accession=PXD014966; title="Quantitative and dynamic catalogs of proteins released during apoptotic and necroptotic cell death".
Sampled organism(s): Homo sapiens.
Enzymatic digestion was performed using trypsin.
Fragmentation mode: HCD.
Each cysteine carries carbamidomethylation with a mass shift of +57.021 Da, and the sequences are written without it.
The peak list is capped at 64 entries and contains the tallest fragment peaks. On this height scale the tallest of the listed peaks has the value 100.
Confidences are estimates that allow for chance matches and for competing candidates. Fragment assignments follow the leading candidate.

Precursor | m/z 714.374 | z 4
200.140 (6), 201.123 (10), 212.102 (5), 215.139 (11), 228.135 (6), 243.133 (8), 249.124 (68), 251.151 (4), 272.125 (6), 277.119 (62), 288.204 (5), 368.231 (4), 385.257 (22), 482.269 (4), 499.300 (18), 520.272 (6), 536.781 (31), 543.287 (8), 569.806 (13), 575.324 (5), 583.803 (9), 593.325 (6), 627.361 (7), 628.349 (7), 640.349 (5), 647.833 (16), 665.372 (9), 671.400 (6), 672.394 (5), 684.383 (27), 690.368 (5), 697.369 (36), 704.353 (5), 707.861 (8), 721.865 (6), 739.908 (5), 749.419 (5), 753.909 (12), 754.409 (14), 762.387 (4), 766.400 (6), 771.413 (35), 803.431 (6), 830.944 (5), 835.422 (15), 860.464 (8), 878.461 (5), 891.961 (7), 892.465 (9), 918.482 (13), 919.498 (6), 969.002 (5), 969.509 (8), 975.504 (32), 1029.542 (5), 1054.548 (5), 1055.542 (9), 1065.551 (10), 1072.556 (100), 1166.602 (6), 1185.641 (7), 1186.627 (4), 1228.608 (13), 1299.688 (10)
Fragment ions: 288.20 (y(2) +LR), 385.26 (y(3) +P), 499.30 (y(4) +N), 627.36 (y(5) +Q), 684.38 (y(6) +G), 771.41 (y(7) +S), 918.48 (y(8) +F), 975.50 (y(9) +G), 1072.56 (y(10) +P), 536.78 (y(10)++), 1185.64 (y(11) +L), 593.33 (y(11)++), 1299.69 (y(12) +N), 277.12 (b(2) +FE), 721.87 (b(12)++), 835.42 (b(14)++ +IN), 891.96 (b(15)++ +L), 969.00 (b(17)++ +PG), 368.23 (y(3)-NH3), 482.27 (y(4)-NH3), 1054.55 (y(10)-H2O), 249.12 (a(2)), 200.14 (internal IN-CO), 212.10 (internal NP), 228.14 (internal IN), 251.15 (internal HI), 272.13 (internal VGD), 892.47 (b(15)++ isotope), 969.51 (b(17)++ isotope)
Possible sequences:
#1 FEVGDIM[Oxidation]LIRDHINLPGFSGQNPLR - very high
Elemental formula: C127H200N36O37S; Calculated monoisotopic mass: 2853.4596 Da; Share of listed intensity explained: 65%; Protein: Purine nucleoside phosphorylase (PNP, P00491); Protein positions: 124-148; Protein's organism: Homo sapiens; Precursor neutral mass: 2853.467 Da; Order not fixed by the main ion series: F1-E2, V3-H12, L24-R25